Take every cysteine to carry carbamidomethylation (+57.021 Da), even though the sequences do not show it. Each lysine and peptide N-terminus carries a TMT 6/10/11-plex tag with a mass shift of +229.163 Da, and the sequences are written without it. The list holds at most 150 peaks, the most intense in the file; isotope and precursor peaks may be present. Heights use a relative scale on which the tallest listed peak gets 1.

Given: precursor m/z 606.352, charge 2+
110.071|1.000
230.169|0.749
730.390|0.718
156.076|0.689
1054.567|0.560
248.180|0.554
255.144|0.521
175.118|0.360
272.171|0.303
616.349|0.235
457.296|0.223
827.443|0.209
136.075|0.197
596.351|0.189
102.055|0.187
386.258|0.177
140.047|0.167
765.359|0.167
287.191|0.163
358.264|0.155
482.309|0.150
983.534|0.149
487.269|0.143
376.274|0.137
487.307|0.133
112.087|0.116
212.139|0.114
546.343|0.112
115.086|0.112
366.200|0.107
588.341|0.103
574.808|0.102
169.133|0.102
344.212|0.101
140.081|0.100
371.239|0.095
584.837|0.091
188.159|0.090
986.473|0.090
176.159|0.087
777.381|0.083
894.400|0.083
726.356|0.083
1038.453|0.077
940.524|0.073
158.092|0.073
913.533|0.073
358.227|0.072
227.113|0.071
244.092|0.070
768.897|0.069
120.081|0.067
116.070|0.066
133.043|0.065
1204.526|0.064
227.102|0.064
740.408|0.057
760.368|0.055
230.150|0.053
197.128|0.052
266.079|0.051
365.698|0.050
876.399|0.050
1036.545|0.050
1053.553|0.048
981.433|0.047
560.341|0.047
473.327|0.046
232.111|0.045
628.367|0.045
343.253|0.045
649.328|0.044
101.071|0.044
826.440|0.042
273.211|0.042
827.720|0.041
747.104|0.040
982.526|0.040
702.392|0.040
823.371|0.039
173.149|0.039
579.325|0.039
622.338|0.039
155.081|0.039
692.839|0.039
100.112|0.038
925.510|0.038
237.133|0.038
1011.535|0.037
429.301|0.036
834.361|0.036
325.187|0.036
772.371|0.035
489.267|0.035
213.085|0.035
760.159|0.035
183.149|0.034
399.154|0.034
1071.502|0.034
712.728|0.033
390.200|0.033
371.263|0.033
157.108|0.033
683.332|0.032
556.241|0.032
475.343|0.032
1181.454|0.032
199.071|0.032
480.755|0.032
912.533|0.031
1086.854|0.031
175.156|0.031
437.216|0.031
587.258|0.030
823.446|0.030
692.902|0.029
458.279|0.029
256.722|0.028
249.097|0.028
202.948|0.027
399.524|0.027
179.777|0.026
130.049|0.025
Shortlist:
#1 GVTENPLPR - 99%
Chemical formula: C50[13C]4H91N14[15N]O16; Bond coverage: 8 of 8; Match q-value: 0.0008; Protein match: Phospholipid/glycerol acyltransferase domain-containing protein (NEMVEDRAFT_v1g171297, A7SJL6); Residues: 153-161; Residues the ladder does not order: none
Peak labels:
230.169 → whole tag
730.390 → b5
255.144 → y2-NH3
175.118 → y1
272.171 → y2
616.349 → b4
827.443 → b6
596.351 → y5
102.055 → imm. E
386.258 → b2
287.191 → b1
358.264 → a2
482.309 → y4
487.307 → b3
112.087 → imm. R-NH3
940.524 → b7
158.092 → y1-NH3
826.440 → y7
702.392 → a5
579.325 → y5-NH3
925.510 → y8
325.187 → internal NPL
157.108 → y1-H2O
912.533 → a7

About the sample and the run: Source species: Nematostella vectensis. Digestion enzyme: trypsin. Instrument = Q Exactive.